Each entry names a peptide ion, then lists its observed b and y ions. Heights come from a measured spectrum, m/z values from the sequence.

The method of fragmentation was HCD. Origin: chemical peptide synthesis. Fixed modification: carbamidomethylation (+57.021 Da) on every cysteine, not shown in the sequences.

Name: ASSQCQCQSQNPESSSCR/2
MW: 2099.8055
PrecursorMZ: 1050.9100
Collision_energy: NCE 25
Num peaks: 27
175.119 7 y1
335.150 7 y2
374.167 4 b4
422.182 17 y3
509.214 19 y4
534.198 5 b5
596.246 25 y5
662.256 7 b6
725.288 4 y6
822.341 100 y7
864.330 13 y14^2+
928.359 9 y15^2+
936.384 39 y8
950.345 13 b8
971.875 19 y16^2+
1015.391 4 y17^2+
1037.378 7 b9
1064.443 14 y9
1151.475 31 y10
1165.436 13 b10
1279.479 46 b11
1439.564 16 y12
1505.574 8 b13
1567.622 6 y13
1679.638 2 b15
1727.653 6 y14
1766.670 2 b16

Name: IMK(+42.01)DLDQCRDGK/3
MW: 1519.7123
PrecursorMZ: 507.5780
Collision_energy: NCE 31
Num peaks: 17
147.113 20 y1
204.134 25 y2
245.132 7 b2
382.179 6 y6^2+
415.237 6 b3
439.693 2 y7^2+
475.262 3 y4
496.235 14 y8^2+
530.264 2 b4
553.748 26 y9^2+
635.293 11 y5
638.801 100 y10^2+
704.321 78 y11^2+
763.352 17 y6
878.378 15 y7
991.463 13 y8
1106.490 22 y9

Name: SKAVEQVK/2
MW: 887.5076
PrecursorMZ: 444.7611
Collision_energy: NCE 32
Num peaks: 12
147.113 37 y1
216.134 30 b2
246.181 11 y2
258.145 8 b5^2+
287.171 9 b3
374.240 8 y3
386.240 3 b4
401.245 13 y7^2+
503.282 18 y4
515.282 7 b5
602.351 45 y5
673.388 100 y6

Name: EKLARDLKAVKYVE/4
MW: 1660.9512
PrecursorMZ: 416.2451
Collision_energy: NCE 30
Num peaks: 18
148.060 100 y1
247.129 7 y2
342.542 5 b9^3+
357.201 38 b6^2+
418.263 5 b11^3+
418.747 6 y7^2+
472.617 26 b12^3+
475.289 15 y8^2+
477.790 11 b8^2+
505.640 13 b13^3+
513.309 28 b9^2+
538.287 17 y4
562.843 9 b10^2+
626.890 9 b11^2+
637.356 10 y5
713.394 14 b6
826.478 3 b7
1124.679 3 b10

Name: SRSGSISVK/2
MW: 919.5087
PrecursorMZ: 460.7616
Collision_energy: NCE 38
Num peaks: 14
147.113 84 y1
238.117 2 b5^2+
244.140 7 b2
246.181 15 y2
331.172 4 b3
333.213 8 y3
338.175 9 b7^2+
388.194 3 b4
475.226 57 b5
588.310 50 b6
590.351 4 y6
675.342 100 b7
677.383 5 y7
774.410 10 b8

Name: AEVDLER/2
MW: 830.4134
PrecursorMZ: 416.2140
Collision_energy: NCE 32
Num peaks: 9
175.119 41 y1
201.087 47 b2
300.155 2 b3
304.162 9 y2
415.182 1 b4
417.246 47 y3
532.273 54 y4
631.341 100 y5
760.384 9 y6